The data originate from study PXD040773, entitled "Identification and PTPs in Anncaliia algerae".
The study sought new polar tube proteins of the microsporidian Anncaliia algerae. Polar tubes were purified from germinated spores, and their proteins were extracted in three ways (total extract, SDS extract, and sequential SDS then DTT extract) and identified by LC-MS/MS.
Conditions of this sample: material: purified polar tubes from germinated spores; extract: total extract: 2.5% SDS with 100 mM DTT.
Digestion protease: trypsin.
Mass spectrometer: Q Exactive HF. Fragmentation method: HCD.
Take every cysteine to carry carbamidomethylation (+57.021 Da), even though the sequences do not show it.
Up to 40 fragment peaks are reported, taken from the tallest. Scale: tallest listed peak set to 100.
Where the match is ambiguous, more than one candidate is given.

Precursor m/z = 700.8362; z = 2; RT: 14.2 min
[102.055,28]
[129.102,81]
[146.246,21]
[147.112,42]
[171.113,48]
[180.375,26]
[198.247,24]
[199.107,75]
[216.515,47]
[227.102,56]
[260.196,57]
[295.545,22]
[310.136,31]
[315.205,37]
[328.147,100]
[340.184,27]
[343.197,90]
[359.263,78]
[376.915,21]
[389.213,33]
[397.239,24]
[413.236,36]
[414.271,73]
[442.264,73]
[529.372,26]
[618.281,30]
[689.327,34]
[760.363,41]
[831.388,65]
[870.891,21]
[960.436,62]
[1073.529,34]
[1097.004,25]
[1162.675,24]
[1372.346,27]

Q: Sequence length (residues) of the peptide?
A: It contains 14 residues.

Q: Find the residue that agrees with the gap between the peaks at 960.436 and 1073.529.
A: The peaks are 113.093 apart, matching leucine or isoleucine (L/I) with residue mass 113.084.

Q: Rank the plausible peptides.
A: TPEIEAAANDAGNK [0.99]

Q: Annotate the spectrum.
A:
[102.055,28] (E immonium)
[129.102,81] (y1-H2O)
[146.246,21] (unknown)
[147.112,42] (y1)
[171.113,48] (a2)
[180.375,26] (unknown)
[198.247,24] (unknown)
[199.107,75] (b2)
[216.515,47] (unknown)
[227.102,56] (unknown)
[260.196,57] (unknown)
[295.545,22] (unknown)
[310.136,31] (b3-H2O)
[315.205,37] (unknown)
[328.147,100] (b3)
[340.184,27] (internal PEI)
[343.197,90] (unknown)
[359.263,78] (unknown)
[376.915,21] (unknown)
[389.213,33] (y4)
[397.239,24] (unknown)
[413.236,36] (unknown)
[414.271,73] (unknown)
[442.264,73] (unknown)
[529.372,26] (unknown)
[618.281,30] (y6)
[689.327,34] (y7)
[760.363,41] (y8)
[831.388,65] (y9)
[870.891,21] (unknown)
[960.436,62] (y10)
[1073.529,34] (y11)
[1097.004,25] (unknown)
[1162.675,24] (unknown)
[1372.346,27] (unknown)